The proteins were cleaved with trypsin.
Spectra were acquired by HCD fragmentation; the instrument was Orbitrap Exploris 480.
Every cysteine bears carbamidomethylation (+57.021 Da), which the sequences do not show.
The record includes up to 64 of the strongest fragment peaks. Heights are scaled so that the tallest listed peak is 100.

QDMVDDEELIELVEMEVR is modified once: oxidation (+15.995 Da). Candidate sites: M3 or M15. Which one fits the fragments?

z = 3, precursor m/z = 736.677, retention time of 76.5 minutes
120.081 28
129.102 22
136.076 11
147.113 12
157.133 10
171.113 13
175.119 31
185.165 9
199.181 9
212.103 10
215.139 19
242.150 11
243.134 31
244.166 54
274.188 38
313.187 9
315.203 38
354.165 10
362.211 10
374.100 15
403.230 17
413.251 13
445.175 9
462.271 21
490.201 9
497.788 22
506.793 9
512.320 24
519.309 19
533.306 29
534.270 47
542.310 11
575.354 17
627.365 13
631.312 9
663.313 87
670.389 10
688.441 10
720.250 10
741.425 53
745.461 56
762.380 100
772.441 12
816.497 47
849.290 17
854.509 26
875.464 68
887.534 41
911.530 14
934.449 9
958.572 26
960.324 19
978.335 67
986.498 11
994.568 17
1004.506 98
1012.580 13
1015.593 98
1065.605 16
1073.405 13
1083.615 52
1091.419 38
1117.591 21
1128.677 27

Position of the modification: M3. Written out: QDM(ox)VDDEELIELVEMEVR. There is a fit between y5 at 663.313, y6 at 762.380 and y8 at 1004.506 and M3, and none between y5 at 663.313, y6 at 762.380 and y8 at 1004.506 and M15.

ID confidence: high, 90%
What each peak is:
- 175.12: y1
- 215.14: EL-CO internal
- 243.13: EL internal
- 274.19: y2
- 374.10: b3-NH3
- 403.23: y3
- 490.20: b4
- 534.27: y4
- 663.31: y5
- 720.25: b6
- 762.38: y6
- 849.29: b7
- 875.46: y7
- 960.32: b8-H2O
- 978.34: b8
- 986.50: y8-H2O
- 1004.51: y8
- 1073.41: b9-H2O
- 1091.42: b9
- 1117.59: y9